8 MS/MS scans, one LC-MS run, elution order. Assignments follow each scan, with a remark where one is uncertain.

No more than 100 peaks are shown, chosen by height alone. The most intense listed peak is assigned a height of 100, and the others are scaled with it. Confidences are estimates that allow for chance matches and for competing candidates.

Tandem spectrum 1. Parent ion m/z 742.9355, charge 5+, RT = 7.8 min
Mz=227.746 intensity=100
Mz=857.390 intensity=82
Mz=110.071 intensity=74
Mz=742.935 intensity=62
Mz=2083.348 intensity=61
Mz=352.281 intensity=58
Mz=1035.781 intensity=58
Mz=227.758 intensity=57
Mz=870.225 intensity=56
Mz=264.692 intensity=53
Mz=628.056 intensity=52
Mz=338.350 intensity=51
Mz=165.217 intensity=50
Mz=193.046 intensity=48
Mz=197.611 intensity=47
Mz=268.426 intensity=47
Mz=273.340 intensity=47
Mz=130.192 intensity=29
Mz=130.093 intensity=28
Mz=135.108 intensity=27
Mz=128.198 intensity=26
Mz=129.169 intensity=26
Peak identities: -
First choice: unknown

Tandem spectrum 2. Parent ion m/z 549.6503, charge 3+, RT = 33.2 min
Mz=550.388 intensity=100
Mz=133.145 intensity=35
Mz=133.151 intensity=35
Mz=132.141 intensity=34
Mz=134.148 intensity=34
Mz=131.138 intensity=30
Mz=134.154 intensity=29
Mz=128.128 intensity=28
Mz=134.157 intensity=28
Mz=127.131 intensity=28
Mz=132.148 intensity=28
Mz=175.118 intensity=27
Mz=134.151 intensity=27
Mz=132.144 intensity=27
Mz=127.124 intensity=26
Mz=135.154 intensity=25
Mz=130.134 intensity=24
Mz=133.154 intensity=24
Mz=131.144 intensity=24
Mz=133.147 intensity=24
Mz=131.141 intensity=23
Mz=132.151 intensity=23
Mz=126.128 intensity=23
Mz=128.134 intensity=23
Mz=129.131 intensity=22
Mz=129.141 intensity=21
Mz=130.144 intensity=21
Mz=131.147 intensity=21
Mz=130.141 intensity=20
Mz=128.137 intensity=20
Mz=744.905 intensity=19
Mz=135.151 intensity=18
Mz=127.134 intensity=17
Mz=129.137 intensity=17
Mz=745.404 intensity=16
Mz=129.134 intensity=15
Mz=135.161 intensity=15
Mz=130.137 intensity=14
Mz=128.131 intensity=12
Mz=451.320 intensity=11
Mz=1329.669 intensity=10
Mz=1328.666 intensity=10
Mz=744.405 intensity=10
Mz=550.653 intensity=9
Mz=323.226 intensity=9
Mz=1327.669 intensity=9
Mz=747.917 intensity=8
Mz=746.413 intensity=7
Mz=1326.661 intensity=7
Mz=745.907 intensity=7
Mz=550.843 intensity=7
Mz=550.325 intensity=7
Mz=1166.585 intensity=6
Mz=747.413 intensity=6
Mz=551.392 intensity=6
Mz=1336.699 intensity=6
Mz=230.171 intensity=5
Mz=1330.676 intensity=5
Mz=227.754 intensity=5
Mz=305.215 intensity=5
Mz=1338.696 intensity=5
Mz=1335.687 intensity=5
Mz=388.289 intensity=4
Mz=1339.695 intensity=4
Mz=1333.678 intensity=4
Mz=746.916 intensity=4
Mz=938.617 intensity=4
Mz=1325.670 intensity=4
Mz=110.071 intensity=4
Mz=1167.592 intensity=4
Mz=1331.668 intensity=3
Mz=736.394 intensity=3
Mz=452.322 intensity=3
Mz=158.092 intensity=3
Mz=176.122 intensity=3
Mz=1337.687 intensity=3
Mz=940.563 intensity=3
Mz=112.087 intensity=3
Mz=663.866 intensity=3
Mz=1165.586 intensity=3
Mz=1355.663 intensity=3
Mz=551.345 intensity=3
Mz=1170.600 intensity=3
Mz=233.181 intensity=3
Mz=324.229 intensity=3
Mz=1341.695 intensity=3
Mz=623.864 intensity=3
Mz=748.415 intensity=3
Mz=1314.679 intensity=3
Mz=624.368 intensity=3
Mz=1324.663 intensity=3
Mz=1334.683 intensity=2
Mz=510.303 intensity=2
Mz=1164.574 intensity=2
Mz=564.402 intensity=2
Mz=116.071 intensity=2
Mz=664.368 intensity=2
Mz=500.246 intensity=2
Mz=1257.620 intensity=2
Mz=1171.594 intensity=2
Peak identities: -
First choice: none found

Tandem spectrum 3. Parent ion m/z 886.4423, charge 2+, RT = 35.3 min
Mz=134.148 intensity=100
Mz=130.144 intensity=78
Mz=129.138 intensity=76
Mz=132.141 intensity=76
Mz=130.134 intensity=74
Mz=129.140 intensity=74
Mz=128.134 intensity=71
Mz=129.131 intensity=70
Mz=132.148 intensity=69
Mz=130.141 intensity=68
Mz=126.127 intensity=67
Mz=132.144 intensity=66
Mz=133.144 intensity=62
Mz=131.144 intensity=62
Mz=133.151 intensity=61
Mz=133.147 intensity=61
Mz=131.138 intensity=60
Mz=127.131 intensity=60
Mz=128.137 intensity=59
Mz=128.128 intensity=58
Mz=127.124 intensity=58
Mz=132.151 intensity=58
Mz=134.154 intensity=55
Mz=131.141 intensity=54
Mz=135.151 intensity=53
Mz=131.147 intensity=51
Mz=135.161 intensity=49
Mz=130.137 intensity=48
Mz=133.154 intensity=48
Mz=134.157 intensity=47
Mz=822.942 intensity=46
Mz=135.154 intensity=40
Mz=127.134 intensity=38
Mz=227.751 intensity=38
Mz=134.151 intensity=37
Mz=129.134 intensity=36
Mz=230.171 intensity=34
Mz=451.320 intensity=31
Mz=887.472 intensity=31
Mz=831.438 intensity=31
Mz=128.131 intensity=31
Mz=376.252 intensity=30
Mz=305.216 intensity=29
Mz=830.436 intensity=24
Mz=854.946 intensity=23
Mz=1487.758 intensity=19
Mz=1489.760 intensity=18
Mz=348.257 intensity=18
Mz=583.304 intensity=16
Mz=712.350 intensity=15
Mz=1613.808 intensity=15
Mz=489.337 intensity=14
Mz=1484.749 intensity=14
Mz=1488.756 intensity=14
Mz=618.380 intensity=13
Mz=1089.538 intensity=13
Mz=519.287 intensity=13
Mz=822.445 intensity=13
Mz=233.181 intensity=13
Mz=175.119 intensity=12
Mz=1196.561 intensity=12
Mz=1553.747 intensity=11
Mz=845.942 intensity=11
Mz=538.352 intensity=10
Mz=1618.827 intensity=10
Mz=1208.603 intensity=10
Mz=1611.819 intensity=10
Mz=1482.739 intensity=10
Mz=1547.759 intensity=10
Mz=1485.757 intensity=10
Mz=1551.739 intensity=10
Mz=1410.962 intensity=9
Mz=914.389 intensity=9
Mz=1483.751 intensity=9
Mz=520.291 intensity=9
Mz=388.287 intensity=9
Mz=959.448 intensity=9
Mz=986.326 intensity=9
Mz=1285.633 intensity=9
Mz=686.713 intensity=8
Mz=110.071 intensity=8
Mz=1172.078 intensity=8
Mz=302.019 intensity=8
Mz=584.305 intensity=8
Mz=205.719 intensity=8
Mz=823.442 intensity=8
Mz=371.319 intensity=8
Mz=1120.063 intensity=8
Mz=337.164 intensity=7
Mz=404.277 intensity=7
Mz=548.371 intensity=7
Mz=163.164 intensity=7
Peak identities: -
First choice: no reliable match

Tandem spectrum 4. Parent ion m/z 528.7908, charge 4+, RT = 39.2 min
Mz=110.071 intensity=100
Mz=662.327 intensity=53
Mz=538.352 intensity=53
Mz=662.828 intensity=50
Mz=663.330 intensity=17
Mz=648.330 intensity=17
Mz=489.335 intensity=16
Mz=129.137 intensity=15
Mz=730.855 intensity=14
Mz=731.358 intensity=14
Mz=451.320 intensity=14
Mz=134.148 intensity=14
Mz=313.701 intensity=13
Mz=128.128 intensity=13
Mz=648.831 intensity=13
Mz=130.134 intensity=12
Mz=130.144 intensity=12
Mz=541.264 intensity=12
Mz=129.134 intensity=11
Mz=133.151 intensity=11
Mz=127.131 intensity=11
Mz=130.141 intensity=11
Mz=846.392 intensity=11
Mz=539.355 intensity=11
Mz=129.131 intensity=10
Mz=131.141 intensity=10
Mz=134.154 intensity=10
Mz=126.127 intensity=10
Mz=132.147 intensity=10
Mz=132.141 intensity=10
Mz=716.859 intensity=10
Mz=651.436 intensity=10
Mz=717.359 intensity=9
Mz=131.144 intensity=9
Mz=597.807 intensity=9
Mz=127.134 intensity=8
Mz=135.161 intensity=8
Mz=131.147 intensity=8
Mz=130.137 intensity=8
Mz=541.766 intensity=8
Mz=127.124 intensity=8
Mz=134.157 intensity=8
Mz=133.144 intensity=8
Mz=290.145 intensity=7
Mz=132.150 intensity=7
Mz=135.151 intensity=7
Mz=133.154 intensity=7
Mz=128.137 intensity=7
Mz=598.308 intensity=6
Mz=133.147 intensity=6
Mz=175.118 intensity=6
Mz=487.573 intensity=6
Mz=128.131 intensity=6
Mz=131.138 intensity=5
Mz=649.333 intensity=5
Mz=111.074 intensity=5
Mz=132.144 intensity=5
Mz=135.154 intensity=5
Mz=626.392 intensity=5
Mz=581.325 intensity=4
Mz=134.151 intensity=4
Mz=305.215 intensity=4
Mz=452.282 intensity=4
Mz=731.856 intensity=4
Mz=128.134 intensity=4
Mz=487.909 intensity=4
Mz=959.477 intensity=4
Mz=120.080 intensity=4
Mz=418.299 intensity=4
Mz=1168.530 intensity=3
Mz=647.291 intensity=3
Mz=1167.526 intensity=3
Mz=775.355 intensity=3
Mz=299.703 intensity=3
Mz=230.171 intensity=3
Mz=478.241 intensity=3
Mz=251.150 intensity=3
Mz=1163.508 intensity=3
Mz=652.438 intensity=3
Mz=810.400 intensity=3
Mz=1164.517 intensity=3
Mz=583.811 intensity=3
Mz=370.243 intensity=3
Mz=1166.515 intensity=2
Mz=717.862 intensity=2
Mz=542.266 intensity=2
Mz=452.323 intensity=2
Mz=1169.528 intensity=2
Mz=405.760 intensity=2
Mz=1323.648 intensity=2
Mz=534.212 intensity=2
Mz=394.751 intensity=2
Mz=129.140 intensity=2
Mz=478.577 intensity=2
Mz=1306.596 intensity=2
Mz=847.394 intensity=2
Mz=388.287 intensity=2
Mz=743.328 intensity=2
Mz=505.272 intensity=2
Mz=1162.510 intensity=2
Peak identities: -
First choice: none found

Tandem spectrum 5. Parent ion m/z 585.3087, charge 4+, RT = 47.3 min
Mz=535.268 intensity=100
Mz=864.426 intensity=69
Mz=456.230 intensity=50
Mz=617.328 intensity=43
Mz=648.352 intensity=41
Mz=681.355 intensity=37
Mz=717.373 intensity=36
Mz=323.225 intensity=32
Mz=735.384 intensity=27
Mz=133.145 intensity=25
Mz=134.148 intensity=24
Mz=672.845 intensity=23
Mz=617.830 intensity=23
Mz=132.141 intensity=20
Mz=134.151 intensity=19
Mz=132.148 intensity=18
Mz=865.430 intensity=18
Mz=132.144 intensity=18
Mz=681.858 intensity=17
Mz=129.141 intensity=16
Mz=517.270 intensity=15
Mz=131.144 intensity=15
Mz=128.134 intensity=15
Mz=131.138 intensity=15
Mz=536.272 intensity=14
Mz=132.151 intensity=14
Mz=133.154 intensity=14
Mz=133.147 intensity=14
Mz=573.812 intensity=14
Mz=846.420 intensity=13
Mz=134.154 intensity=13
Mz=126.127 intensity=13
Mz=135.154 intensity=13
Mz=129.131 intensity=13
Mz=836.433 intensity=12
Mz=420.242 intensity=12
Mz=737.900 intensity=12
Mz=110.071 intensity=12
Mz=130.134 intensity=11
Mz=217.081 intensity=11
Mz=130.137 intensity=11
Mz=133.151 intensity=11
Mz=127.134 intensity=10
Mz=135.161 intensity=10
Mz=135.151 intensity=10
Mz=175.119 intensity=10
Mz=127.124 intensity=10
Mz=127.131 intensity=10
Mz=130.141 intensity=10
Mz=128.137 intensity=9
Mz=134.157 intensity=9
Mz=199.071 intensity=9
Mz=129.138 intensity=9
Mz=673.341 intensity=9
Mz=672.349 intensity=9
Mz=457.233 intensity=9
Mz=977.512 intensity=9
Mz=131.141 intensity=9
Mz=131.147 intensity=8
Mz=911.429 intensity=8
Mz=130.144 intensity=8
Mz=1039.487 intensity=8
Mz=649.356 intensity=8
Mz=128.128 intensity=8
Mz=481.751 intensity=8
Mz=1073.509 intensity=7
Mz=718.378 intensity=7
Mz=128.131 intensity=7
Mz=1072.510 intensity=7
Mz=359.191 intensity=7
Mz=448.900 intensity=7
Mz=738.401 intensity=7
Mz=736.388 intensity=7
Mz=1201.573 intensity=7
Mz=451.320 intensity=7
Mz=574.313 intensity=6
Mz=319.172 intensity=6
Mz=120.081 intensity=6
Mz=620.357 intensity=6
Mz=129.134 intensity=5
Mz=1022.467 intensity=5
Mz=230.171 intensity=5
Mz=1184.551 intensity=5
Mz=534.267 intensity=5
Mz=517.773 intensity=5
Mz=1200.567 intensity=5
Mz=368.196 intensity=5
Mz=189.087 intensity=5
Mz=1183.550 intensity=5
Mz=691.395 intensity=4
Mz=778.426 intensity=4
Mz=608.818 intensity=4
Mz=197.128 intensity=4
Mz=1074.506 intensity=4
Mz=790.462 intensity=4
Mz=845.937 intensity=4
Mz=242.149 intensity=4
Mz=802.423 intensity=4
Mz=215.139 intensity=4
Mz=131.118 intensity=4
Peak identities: -
First choice: no reliable match

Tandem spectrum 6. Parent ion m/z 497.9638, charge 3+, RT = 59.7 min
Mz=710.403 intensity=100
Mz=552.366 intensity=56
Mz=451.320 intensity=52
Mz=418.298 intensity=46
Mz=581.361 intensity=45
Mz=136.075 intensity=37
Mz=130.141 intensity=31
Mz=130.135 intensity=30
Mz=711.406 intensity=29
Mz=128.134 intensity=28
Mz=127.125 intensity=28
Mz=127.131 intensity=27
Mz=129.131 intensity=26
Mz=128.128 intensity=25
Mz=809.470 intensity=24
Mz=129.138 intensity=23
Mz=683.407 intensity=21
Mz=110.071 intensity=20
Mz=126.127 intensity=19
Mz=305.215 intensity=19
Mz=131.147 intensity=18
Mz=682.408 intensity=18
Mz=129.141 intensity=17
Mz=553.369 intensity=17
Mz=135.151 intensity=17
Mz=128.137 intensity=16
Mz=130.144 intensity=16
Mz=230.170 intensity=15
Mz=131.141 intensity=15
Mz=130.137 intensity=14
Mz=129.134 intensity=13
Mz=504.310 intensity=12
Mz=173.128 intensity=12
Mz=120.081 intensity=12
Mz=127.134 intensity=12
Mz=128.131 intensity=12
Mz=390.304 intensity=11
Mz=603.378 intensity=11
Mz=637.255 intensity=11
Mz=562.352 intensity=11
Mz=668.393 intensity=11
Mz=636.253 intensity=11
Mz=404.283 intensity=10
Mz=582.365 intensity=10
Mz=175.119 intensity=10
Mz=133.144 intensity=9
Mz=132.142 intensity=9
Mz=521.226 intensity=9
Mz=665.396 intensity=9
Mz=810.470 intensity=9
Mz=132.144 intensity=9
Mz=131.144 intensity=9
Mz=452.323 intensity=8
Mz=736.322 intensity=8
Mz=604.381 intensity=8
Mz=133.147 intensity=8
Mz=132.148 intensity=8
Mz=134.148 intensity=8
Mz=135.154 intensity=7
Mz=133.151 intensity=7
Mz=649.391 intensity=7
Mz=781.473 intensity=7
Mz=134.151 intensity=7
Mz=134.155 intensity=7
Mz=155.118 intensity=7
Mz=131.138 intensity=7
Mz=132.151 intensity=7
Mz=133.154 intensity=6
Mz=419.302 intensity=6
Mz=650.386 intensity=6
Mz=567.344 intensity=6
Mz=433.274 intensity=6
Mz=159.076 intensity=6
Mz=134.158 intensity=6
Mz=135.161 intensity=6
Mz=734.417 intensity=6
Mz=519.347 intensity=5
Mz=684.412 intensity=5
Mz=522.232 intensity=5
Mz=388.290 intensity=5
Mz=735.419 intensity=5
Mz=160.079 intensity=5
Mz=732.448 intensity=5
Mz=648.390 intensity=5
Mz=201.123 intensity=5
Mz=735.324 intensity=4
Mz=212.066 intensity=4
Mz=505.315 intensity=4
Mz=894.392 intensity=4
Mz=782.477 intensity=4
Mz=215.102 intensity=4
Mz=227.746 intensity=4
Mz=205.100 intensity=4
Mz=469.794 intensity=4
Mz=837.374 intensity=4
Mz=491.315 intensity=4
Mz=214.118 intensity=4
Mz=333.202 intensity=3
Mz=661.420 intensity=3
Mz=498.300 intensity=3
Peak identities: 710.40 [b3], 552.37 [y2], 451.32 [y1], 418.30 [b1], 581.36 [b2], 136.08 [immonium Y], 130.14 [tag reporter], 130.14 [tag reporter], 711.41 [b3+i], 128.13 [tag reporter], 127.13 [tag reporter], 127.13 [tag reporter], 129.13 [tag reporter], 128.13 [tag reporter], 809.47 [b4], 129.14 [tag reporter], 683.41 [y3], 126.13 [tag reporter], 305.22 [intact tag], 131.15 [tag reporter], 682.41 [a3], 129.14 [tag reporter], 553.37 [y2+i], 135.15 [tag reporter], 128.14 [tag reporter], 130.14 [tag reporter], 131.14 [tag reporter], 130.14 [tag reporter], 129.13 [tag reporter], 127.13 [tag reporter], 128.13 [tag reporter], 390.30 [a1], 582.37 [b2+i], 133.14 [tag reporter], 132.14 [tag reporter], 665.40 [y3-H2O], 810.47 [b4+i], 132.14 [tag reporter], 131.14 [tag reporter], 452.32 [y1+i], 133.15 [tag reporter], 132.15 [tag reporter], 134.15 [tag reporter], 135.15 [tag reporter], 133.15 [tag reporter], 781.47 [a4], 134.15 [tag reporter], 134.16 [tag reporter], 131.14 [tag reporter], 132.15 [tag reporter], 133.15 [tag reporter], 419.30 [b1+i], 134.16 [tag reporter], 135.16 [tag reporter], 684.41 [y3+i], 782.48 [a4+i], 333.20 [y3-H2O^2]
First choice: (tmtpro)-LYEVMTK(tmtpro)
Match confidence: 85%
Precursor error: +2.1 ppm
Order taken from the database: none

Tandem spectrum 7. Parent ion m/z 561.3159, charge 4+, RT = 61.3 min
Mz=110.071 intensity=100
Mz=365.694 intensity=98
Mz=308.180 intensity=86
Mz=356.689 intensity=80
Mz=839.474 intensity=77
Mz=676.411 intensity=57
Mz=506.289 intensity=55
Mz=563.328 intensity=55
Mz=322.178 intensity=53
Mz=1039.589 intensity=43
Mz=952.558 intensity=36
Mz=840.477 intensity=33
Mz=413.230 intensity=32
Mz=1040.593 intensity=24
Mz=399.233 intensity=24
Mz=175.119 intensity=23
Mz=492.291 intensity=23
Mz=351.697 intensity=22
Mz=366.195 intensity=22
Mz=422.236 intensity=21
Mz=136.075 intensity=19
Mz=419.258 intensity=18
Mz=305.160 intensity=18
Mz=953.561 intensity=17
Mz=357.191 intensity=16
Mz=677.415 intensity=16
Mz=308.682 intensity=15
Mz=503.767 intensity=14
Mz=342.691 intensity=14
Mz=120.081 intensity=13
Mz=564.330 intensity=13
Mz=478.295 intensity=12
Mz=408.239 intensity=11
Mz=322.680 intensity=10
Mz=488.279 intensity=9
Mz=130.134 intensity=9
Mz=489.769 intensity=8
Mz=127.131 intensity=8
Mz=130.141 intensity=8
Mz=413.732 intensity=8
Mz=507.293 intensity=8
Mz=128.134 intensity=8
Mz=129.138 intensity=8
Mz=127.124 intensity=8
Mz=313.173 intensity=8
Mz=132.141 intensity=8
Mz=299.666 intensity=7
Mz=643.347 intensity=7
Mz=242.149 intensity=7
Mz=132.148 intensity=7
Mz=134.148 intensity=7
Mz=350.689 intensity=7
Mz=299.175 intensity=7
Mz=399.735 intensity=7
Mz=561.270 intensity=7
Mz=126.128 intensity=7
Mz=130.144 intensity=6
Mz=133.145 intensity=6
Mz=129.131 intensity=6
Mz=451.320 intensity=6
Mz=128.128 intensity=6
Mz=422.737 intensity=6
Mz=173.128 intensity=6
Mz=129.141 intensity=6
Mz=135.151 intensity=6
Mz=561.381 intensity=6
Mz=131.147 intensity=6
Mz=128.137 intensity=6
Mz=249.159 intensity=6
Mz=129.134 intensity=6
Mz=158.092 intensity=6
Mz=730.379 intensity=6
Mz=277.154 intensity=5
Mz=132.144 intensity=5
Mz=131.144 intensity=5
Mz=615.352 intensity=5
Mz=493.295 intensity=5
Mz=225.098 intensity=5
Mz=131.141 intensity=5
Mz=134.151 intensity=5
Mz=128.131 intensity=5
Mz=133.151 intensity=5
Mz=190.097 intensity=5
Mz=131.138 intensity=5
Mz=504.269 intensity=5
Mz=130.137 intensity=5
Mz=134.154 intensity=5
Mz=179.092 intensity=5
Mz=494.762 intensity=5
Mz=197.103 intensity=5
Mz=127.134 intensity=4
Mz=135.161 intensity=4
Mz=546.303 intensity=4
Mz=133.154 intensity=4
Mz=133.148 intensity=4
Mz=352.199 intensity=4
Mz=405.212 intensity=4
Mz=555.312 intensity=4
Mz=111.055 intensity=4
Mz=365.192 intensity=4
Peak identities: -
First choice: no confident match

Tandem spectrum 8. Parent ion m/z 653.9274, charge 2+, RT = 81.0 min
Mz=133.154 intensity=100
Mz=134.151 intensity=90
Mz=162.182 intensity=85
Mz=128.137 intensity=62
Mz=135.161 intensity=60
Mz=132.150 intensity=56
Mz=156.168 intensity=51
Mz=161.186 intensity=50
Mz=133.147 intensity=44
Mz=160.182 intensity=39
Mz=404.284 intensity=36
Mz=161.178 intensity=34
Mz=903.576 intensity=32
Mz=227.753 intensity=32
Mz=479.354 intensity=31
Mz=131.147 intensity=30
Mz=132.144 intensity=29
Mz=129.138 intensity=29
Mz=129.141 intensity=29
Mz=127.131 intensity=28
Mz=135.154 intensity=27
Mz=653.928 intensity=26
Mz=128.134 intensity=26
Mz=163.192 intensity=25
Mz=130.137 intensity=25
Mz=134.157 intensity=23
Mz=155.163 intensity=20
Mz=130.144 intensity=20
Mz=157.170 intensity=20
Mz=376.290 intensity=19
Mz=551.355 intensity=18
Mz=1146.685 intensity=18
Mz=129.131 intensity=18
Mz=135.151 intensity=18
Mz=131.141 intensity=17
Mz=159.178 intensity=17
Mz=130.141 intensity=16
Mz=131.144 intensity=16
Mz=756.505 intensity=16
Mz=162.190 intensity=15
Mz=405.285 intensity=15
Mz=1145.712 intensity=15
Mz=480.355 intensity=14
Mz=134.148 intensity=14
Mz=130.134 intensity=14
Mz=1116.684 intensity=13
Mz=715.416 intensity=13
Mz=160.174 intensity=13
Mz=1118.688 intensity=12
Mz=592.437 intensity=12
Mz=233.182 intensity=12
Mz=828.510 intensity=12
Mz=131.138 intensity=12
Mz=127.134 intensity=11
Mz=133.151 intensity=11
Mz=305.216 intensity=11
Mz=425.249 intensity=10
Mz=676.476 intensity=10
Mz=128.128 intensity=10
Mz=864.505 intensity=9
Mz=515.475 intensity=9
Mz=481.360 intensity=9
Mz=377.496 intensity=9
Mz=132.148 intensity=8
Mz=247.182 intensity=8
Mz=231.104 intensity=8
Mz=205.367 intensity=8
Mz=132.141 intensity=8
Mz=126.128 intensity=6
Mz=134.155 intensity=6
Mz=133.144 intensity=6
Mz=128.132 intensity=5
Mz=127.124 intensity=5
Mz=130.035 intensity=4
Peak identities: -
First choice: no peptide assigned

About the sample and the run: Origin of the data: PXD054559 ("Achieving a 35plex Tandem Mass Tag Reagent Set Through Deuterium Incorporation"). Sample origin: Homo sapiens. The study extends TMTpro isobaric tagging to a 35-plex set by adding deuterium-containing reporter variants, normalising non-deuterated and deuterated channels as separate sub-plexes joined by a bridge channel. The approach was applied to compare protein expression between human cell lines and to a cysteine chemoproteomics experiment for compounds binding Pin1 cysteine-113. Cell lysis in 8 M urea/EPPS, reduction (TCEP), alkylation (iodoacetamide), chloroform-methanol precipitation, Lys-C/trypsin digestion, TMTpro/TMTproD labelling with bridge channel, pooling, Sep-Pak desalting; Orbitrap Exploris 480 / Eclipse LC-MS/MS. Experimental condition: material: cells. The peptides result from digestion with trypsin. The method of fragmentation was HCD.